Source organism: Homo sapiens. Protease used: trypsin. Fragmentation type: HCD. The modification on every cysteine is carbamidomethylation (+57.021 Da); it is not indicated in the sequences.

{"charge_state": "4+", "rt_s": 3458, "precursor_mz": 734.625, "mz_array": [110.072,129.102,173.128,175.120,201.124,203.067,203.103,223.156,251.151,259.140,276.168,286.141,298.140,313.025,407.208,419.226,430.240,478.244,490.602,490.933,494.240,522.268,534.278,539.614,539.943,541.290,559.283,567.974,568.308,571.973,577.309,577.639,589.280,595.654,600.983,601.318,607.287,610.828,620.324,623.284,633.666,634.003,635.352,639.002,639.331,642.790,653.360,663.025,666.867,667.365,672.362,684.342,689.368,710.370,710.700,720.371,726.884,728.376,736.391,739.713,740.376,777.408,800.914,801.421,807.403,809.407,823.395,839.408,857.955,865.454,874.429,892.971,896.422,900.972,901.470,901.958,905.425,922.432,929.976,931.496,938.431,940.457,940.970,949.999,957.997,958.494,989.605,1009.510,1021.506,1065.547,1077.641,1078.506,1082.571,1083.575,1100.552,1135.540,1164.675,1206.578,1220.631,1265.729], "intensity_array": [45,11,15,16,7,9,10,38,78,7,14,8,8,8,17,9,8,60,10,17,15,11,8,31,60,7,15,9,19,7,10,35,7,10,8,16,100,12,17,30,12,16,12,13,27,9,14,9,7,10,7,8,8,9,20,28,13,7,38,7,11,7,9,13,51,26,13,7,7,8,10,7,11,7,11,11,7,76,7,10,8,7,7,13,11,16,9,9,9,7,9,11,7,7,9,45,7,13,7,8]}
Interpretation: HLTTSITTLNHLHM[Oxidation]LAGGVDSLEAMTR (99%)
Modified residues: oxidation on M14
Formula: C124H207N37O41S2
Monoisotopic mass: 2934.4692 Da
Matched intensity: 65%
Protein match: Vacuolar protein sorting-associated protein 53 homolog (VPS53, Q5VIR6)
Protein positions: 141-167
Taxon: Homo sapiens
Order not shown by the fragments: H1-L2, T3-I6, T7-N10, H11-L12
Peaks accounted for: y1 = 175.120, y2 = 276.168, y3 = 407.208, y4 = 478.244, y5 = 607.287, y6 = 720.371, y7 = 807.403, y8 = 922.432, y9 = 1021.506, y10 = 1078.506, y11 = 1135.540, y12 = 1206.578, b2 = 251.151, b6 = 653.360, b10 = 1082.571, b12^2 = 666.867, b13^3 = 490.602, b14^3 = 539.614, b15^2 = 865.454, b15^3 = 577.309, b16^2 = 900.972, b16^3 = 600.983, b18^2 = 957.997, b18^3 = 639.002, b20^3 = 710.370, y2-NH3 = 259.140, y5-H2O = 589.280, b5-H2O = 522.268, b6-H2O = 635.352, b7-H2O = 736.391, b8-H2O^2 = 419.226, b10-NH3 = 1065.547, b11-H2O^2 = 601.318, b13-NH3^2 = 726.884, b23-H2O^2 = 1220.631, a2 = 223.156, internal SI-CO = 173.128, internal SI = 201.124, internal DS = 203.067, internal TT = 203.103, immonium H = 110.072, b14^3+i = 539.943, b18^3+i = 639.331, b12^2+i = 667.365, b20^3+i = 710.700, b16^2+i = 901.470, b18^2+i = 958.494, b10+i = 1083.575